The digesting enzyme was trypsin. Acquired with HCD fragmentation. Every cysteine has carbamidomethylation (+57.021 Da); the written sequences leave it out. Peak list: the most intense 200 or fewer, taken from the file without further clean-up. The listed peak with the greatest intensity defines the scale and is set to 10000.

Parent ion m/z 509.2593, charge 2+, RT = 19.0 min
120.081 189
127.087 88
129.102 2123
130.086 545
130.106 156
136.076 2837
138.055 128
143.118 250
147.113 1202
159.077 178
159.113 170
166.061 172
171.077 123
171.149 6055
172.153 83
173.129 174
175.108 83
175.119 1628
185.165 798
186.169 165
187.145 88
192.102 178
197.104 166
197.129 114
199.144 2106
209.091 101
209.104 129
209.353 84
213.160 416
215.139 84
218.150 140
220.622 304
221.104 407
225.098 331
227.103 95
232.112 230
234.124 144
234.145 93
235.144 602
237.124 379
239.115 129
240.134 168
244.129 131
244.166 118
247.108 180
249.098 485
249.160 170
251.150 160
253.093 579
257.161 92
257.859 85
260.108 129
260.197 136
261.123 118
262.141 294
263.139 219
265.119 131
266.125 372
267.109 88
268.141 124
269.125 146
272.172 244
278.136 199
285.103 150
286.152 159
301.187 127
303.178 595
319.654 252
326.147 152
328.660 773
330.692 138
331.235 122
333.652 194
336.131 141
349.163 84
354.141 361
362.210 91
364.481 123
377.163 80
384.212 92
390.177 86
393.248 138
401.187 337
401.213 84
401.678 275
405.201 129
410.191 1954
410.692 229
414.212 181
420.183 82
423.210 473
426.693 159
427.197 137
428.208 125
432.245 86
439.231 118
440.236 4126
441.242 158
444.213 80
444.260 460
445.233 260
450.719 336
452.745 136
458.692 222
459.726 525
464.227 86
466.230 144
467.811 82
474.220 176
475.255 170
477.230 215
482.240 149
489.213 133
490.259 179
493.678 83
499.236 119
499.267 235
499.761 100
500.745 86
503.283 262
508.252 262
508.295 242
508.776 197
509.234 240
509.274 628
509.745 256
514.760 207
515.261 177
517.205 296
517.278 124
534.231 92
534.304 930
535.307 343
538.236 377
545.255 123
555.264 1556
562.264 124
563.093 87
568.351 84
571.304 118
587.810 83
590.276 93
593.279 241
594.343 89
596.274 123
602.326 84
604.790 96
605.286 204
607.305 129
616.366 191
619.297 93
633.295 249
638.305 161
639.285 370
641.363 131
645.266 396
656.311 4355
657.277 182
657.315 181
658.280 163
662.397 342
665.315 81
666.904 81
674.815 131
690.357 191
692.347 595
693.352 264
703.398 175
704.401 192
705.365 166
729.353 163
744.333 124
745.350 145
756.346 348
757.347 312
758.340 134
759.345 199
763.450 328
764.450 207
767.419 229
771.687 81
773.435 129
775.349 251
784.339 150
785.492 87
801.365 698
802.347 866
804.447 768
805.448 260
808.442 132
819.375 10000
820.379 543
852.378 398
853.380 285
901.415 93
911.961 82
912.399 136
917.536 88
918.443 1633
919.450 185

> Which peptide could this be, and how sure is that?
{"VVYTDHQR": "confident, 99%"}

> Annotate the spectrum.
819.375 is y6 | 171.149 is a2 | 656.311 is y5 | 440.236 is y3 | 136.076 is immonium Y | 199.144 is b2 | 410.191 is y6^2 | 918.443 is y7 | 175.119 is y1 | 555.264 is y4 | 802.347 is y6-17 | 328.660 is y5^2 | 801.365 is y6-18 | 235.144 is int VY-28 | 303.178 is y2 | 253.093 is int DH | 820.379 is y6 13C | 459.726 is y7^2 | 423.210 is y3-17 | 237.124 is int YT-28 | 538.236 is y4-17 | 266.125 is int HQ | 639.285 is y5-17 | 354.141 is int TDH | 401.187 is y6-18^2 | 450.719 is y7-18^2 | 225.098 is int DH-28 | 517.205 is int YTDH | 401.678 is y6-17^2 | 319.654 is y5-18^2 | 410.692 is y6^2 13C | 263.139 is int VY | 278.136 is y4^2 | 919.450 is y7 13C | 657.315 is y5 13C | 247.108 is int YT-18 | 638.305 is y5-18 | 286.152 is y2-17 | 441.242 is y3 13C | 336.131 is int TDH-18 | 265.119 is int YT | 901.415 is y7-17 | 362.210 is b3 | 500.745 is precursor-17^2 | 172.153 is a2 13C